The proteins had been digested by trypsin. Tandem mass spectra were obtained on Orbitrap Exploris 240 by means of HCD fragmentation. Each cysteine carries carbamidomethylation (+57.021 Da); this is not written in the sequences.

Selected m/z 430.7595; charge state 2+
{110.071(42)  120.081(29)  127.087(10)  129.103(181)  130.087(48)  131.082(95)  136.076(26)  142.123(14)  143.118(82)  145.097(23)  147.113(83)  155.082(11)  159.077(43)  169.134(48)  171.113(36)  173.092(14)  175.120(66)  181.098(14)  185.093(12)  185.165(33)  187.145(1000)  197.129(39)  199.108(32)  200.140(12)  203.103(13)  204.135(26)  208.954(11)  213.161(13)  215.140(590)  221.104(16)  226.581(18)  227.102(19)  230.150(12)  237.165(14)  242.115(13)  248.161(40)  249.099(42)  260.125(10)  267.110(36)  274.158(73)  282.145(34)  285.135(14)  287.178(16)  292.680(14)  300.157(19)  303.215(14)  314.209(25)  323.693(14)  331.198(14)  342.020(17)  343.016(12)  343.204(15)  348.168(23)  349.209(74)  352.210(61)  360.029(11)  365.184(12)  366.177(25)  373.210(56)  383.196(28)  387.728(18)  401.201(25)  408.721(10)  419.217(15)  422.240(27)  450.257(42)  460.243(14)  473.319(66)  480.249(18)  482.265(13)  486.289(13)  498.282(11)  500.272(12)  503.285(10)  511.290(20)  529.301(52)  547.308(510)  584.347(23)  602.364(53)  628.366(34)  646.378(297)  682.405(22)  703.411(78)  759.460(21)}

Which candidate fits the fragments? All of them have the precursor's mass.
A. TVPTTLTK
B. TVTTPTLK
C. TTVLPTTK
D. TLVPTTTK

Answer: D

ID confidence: 99%
Matched peaks: y1 (147.113) | y2 (248.161) | y3 (349.209) | y4 (450.257) | y5 (547.308) | y5++ (274.158) | y6 (646.378) | y6++ (323.693) | y7 (759.460) | b2 (215.140) | b3 (314.209) | y1-H2O (129.103) | y1-NH3 (130.087) | y2-H2O (230.150) | y3-H2O (331.198) | y5-H2O (529.301) | y6-H2O (628.366) | b2-H2O (197.129) | a2 (187.145) | int PT-CO (171.113) | int PT-H2O (181.098) | int TT-H2O (185.093) | int LV-CO (185.165) | int PT (199.108) | int TT (203.103) | int LV (213.161) | int PTT-H2O (282.145) | int PTT (300.157) | int PTTT (401.201)